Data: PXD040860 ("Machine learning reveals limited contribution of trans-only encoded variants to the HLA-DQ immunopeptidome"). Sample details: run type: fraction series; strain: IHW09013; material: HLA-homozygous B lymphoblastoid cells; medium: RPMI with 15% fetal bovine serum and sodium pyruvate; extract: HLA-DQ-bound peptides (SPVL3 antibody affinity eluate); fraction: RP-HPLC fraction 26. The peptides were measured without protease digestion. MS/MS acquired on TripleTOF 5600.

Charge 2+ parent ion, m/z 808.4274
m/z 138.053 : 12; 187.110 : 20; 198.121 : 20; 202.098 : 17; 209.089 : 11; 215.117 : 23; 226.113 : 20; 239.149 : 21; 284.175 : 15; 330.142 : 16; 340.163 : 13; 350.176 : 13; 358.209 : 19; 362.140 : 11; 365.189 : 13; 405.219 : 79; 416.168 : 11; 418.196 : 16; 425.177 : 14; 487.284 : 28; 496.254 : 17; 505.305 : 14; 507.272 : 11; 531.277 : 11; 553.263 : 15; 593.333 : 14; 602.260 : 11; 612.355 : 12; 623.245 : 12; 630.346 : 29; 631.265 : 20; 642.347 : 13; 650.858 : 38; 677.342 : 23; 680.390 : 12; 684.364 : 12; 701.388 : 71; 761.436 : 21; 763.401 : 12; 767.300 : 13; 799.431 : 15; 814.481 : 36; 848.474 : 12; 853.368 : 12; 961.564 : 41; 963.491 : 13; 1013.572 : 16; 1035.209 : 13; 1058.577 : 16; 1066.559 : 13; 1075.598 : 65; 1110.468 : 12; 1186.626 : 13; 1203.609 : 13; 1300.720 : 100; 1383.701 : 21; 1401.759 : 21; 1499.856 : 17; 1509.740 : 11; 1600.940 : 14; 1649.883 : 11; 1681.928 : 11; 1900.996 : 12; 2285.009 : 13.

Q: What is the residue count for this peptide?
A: Residue count: 15.

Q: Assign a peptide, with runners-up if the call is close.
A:
1. DVTPQNFLAVLRGDA, 99%

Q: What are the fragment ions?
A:
187.110	a2
340.163	internal PQN
418.196	y4
531.277	y5
593.333	y11-H2O 2+
612.355	y6-H2O
630.346	y6
642.347	y12-NH3 2+
650.858	y12 2+
684.364	y7-NH3
701.388	y7
799.431	precursor-H2O 2+
814.481	y8
961.564	y9
1058.577	y10-NH3
1075.598	y10
1186.626	y11-NH3
1203.609	y11
1300.720	y12
1383.701	y13-H2O
1401.759	y13
1509.740	b14-NH3

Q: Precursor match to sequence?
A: The expected m/z is 808.4256, making the error +2.3 ppm.

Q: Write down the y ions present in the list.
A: y4, y5, y6, y7, y8, y9, y10, y11, y12 and y13.

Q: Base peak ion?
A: mz=1300.720; ion=y12; description=the last 12 residues (PQNFLAVLRGDA), charge 1+

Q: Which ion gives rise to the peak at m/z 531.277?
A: The ion at m/z 531.277 is y5, corresponding to the last 5 residues (LRGDA), charge 1+.